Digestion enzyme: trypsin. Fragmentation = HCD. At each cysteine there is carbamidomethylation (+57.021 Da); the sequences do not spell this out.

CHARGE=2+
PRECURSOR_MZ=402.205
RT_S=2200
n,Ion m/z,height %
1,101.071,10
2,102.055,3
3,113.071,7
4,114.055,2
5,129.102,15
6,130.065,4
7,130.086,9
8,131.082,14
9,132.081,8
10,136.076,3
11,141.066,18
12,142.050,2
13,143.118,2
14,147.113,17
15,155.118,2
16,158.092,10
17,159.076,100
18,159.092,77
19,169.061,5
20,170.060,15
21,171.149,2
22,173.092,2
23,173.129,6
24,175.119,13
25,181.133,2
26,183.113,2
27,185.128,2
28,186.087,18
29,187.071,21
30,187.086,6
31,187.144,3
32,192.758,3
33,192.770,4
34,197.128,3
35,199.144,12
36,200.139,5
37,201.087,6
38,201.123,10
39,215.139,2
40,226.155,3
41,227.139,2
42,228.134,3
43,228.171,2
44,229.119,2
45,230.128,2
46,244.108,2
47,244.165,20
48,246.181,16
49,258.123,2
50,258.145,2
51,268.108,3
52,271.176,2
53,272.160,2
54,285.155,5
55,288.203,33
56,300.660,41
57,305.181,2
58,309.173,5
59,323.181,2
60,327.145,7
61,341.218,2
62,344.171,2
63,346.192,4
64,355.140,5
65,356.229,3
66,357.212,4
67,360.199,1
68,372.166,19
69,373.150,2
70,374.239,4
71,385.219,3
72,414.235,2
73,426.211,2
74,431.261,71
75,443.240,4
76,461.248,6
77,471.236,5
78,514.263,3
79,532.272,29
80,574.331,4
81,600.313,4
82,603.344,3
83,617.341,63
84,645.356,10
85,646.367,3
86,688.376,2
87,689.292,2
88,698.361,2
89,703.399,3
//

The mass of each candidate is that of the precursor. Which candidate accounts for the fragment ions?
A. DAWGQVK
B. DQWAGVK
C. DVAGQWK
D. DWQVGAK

Candidate A. b and y ions matched in the spectrum: 9 for A, 4 for B, 3 for C and 3 for D.

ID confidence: 99%
Interpreted peaks: 101.071 imm. Q, 129.102 y1-H2O, 130.086 y1-NH3, 147.113 y1, 158.092 GQ-CO internal, 159.076 a2, 159.092 imm. W, 169.061 b2-H2O, 186.087 GQ internal, 187.071 b2, 200.139 QV-CO internal, 228.134 QV internal, 228.171 y2-H2O, 230.128 AW-CO internal, 244.108 WG internal, 246.181 y2, 258.123 AW internal, 285.155 GQV internal, 300.660 y5-NH3²⁺, 309.173 y5²⁺, 355.140 b3-H2O, 356.229 y3-H2O, 357.212 y3-NH3, 372.166 WGQ internal, 373.150 b3, 374.239 y3, 414.235 y4-NH3, 431.261 y4, 471.236 WGQV internal, 600.313 y5-NH3, 617.341 y5, 688.376 y6